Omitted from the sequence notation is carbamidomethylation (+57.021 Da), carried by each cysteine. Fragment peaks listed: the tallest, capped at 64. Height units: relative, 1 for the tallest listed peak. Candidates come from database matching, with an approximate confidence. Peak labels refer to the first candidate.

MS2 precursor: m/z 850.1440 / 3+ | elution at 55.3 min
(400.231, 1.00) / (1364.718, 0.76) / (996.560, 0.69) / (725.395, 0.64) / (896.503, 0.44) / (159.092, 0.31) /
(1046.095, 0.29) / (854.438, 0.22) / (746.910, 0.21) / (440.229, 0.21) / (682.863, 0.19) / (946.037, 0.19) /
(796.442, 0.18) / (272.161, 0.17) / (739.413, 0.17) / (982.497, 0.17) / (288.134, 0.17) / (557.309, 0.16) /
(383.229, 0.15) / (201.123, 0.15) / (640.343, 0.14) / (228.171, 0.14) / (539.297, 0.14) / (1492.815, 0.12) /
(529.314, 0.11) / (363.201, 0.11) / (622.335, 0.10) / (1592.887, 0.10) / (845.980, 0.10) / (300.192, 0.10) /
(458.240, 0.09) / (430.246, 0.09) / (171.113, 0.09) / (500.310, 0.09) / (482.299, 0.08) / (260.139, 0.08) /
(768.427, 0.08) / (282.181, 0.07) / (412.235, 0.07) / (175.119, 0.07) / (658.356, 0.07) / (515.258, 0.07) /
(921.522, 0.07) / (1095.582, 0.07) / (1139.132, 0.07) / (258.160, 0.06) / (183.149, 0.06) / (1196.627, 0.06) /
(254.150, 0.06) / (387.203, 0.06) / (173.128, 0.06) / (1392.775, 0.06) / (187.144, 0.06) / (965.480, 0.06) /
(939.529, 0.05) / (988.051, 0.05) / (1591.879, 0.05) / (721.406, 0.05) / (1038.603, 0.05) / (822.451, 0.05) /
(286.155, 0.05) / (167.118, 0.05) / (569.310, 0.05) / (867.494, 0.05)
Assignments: y(3) = 400.231; y(12) = 1364.718; y(18)^2+ = 996.560; y(6) = 725.395; y(16)^2+ = 896.503; imm(W) = 159.092; y(19)^2+ = 1046.095; y(7) = 854.438; y(13)^2+ = 746.910; b(4)-H2O = 440.229; y(12)^2+ = 682.863; y(17)^2+ = 946.037; y(14)^2+ = 796.442; b(3) = 272.161; b(7)-H2O = 739.413; y(8) = 982.497; TW internal = 288.134; b(5) = 557.309; PATL internal = 383.229; VT internal = 201.123; b(6)-H2O = 640.343; VK internal = 228.171; b(5)-H2O = 539.297; y(13) = 1492.815; a(5) = 529.314; y(6)^2+ = 363.201; y(14) iso1 = 1592.887; y(15)^2+ = 845.980; VTV internal = 300.192; b(4) = 458.240; a(4) = 430.246; b(2) = 171.113; TW-CO internal = 260.139; VTV-H2O internal = 282.181; y(1) = 175.119; b(6) = 658.356; y(4) = 515.258; y(9) = 1095.582; y(20)^2+ = 1139.132; y(10) = 1196.627; b(3)-H2O = 254.150; TWV internal = 387.203; VT-CO internal = 173.128; b(9)-H2O = 939.529; y(18)-NH3^2+ = 988.051; y(14) = 1591.879; b(10)-H2O = 1038.603; y(2)-NH3 = 286.155
Match: GLTWVTVTVVKPATLQEPIDPQR - confident, 99%
Chemical formula: C116H190N30O34; Theoretical neutral mass: 2547.4061 Da; Explained intensity: 89%; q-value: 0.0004; Measured neutral mass: 2547.410 Da; Residues the ladder does not order: G1-L2, P12-A13, P18-I19, P21-Q22

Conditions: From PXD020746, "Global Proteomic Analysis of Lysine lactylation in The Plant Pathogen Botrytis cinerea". The sample: organism: Botrytis cinerea; strain: B05.10; material: mycelium; genotype: wild type; medium: YEPD; extract: anti-lactyllysine enriched tryptic peptides. Protein cleavage by trypsin. Mass spectrometer Q Exactive HF, fragmentation HCD.